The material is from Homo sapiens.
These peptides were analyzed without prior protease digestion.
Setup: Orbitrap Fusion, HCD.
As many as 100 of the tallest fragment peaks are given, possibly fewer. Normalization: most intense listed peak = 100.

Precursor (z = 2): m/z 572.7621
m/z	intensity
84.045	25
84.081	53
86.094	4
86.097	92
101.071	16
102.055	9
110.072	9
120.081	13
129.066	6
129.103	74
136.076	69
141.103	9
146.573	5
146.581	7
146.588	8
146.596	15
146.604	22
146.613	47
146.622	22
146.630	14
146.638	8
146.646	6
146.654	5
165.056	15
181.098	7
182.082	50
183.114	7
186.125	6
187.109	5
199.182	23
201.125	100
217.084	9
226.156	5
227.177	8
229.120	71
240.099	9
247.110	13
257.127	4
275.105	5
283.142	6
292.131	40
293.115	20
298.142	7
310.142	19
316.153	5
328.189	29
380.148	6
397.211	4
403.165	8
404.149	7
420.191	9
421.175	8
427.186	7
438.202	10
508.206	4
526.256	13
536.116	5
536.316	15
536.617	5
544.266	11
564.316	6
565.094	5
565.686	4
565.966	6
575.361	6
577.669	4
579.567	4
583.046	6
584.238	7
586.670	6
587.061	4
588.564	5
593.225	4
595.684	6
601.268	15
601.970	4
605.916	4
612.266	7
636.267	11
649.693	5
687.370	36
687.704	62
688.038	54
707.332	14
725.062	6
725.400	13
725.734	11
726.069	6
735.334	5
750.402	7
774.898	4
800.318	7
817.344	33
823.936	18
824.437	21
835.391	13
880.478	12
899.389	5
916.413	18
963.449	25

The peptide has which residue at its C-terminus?
Residue: tyrosine (Y).

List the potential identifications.
DLVSEYQQY
Assignment confidence: 99%

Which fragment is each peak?
m/z 182.082: y1
m/z 310.142: y2
m/z 438.202: y3
m/z 601.268: y4
m/z 817.344: y6
m/z 916.413: y7
m/z 229.120: b2
m/z 328.189: b3
m/z 544.266: b5
m/z 707.332: b6
m/z 835.391: b7
m/z 963.449: b8
m/z 292.131: y2-H2O
m/z 293.115: y2-NH3
m/z 420.191: y3-H2O
m/z 421.175: y3-NH3
m/z 584.238: y4-NH3
m/z 800.318: y6-NH3
m/z 899.389: y7-NH3
m/z 397.211: b4-H2O
m/z 526.256: b5-H2O
m/z 201.125: a2
m/z 298.142: internal VSE-H2O
m/z 316.153: internal VSE
m/z 380.148: internal SEY
m/z 508.206: internal SEYQ
m/z 84.045: immonium E-H2O
m/z 86.097: immonium L/I
m/z 101.071: immonium Q
m/z 102.055: immonium E
m/z 136.076: immonium Y